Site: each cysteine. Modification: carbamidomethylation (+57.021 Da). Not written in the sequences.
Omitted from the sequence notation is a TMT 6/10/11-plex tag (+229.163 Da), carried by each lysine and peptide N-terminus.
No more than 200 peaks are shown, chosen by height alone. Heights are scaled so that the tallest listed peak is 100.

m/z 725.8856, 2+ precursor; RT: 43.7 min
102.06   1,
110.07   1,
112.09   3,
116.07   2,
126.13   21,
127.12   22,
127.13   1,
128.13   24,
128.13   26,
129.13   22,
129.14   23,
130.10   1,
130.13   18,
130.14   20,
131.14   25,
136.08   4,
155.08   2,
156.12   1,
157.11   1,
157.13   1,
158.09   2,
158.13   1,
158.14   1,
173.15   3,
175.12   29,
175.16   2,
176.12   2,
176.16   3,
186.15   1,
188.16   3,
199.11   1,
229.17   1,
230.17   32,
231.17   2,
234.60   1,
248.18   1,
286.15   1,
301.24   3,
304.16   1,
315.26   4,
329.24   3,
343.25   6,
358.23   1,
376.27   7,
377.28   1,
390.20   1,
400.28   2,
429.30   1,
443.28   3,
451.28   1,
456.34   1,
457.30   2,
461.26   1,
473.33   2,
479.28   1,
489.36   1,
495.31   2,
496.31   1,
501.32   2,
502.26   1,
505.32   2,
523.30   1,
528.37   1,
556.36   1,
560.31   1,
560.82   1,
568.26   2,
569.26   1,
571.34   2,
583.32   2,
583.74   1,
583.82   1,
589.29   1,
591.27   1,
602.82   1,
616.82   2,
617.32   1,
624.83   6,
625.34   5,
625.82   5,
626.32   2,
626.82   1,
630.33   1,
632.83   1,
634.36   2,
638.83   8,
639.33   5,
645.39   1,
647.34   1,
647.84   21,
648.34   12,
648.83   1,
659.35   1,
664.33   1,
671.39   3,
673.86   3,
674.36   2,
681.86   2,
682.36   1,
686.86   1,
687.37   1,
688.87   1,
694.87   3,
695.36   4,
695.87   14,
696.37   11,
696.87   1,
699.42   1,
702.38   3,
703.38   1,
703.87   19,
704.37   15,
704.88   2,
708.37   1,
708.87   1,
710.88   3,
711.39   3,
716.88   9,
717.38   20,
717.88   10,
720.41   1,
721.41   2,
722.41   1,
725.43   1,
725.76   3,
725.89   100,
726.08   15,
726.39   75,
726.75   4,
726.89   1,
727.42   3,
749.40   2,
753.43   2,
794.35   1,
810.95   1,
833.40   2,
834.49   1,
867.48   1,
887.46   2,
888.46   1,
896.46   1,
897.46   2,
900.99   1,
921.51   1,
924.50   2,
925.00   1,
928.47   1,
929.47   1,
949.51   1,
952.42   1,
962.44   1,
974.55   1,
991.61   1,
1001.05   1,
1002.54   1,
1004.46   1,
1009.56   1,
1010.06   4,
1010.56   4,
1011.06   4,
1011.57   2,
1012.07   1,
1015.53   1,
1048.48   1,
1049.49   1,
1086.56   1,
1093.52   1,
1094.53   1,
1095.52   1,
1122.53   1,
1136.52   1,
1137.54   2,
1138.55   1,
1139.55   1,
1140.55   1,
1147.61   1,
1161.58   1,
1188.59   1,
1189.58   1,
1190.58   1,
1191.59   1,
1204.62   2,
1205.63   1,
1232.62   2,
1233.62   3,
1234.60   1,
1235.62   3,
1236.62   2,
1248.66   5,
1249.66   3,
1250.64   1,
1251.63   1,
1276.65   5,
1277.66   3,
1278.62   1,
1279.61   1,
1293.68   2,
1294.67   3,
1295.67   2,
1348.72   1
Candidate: LGTPELSPTER with a sodium ion in place of a proton (+21.982 Da) (unlocalised), fairly high
From protein: Acetyl-CoA carboxylase 1 (Acaca, Q5SWU9)
Residues: 2150-2160
Protein's organism: Mus musculus
Annotation: immonium E = 102.06; immonium R-NH3 = 112.09; tag reporter = 126.13; tag reporter = 127.12; tag reporter = 127.13; tag reporter = 128.13; tag reporter = 128.13; tag reporter = 129.13; tag reporter = 129.14; tag reporter = 130.13; tag reporter = 130.14; tag reporter = 131.14; y1-H2O = 157.11; y1-NH3 = 158.09; y1 = 175.12; y1 iso1 = 176.12; intact tag = 230.17; intact tag iso1 = 231.17; y2-H2O = 286.15; y2 = 304.16; a1 = 315.26; b1 = 343.25; b2 = 400.28; a3 = 473.33; b3 = 501.32; y4 = 502.26; y5 = 589.29; y6 = 702.38; y6 iso1 = 703.38; precursor-H2O 2+ = 716.88; precursor-NH3 2+ = 717.38; precursor-NH3 2+ iso1 = 717.88; a5 = 721.41; a5 iso1 = 722.41; precursor 2+ = 725.89; precursor 2+ iso1 = 726.39; precursor 2+ iso2 = 726.89; b5 = 749.40; a7 = 921.51; b7 = 949.51; b9 = 1147.61; a10 = 1248.66; a10 iso1 = 1249.66; b10 = 1276.65; b10 iso1 = 1277.66

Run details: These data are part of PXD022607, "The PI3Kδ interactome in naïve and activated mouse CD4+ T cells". The biological material was derived from Mus musculus. Experimental condition: material: CD4+ T cell blasts; extract: streptavidin affinity purification; mixed: p110δ-AviTag vs control pull-down, unstimulated vs TCR-stimulated. Protein digestion was performed with trypsin. Tandem mass spectra were obtained on Q Exactive Plus by means of HCD fragmentation.